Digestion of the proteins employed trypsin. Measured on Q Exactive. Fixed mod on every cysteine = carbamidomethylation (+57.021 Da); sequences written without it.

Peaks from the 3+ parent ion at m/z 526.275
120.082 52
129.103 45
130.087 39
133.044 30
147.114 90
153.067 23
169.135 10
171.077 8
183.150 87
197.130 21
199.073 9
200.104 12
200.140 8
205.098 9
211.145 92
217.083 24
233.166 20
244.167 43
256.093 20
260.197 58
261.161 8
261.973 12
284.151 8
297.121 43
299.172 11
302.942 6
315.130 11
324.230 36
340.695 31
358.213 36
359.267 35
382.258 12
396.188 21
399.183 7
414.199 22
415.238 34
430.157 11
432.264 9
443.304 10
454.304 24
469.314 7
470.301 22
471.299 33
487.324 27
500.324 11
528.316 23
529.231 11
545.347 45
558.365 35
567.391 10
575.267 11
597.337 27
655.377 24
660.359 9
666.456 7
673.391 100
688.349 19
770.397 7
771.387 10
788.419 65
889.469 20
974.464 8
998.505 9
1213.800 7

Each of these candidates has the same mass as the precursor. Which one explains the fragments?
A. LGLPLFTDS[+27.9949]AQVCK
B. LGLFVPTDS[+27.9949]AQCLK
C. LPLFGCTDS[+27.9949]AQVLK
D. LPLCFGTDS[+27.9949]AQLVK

C

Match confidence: 90%
Annotation:
- y1, 147.114
- y2, 260.197
- y3, 359.267
- y4, 487.324
- y4 2+, 244.167
- y5, 558.365
- y6, 673.391
- y7, 788.419
- y8, 889.469
- b2, 211.145
- b3, 324.230
- b4, 471.299
- b5, 528.316
- b6, 688.349
- y1-H2O, 129.103
- y1-NH3, 130.087
- y4-H2O, 469.314
- y4-NH3, 470.301
- y6-H2O, 655.377
- b7-H2O, 771.387
- a2, 183.150
- a4, 443.304
- a5, 500.324
- a6, 660.359
- internal TD-H2O, 199.073
- internal AQ, 200.104
- internal FG, 205.098
- internal TD, 217.083
- internal LF-CO, 233.166
- internal LF, 261.161
- internal S[+27.9949]AQ-H2O, 297.121
- internal AQV, 299.172
- internal S[+27.9949]AQ, 315.130
- internal PLF, 358.213
- internal S[+27.9949]AQV, 414.199
- internal PLFG, 415.238
- internal DS[+27.9949]AQ, 430.157
- internal PLFGC, 575.267
- imm F, 120.082
- imm C(cam), 133.044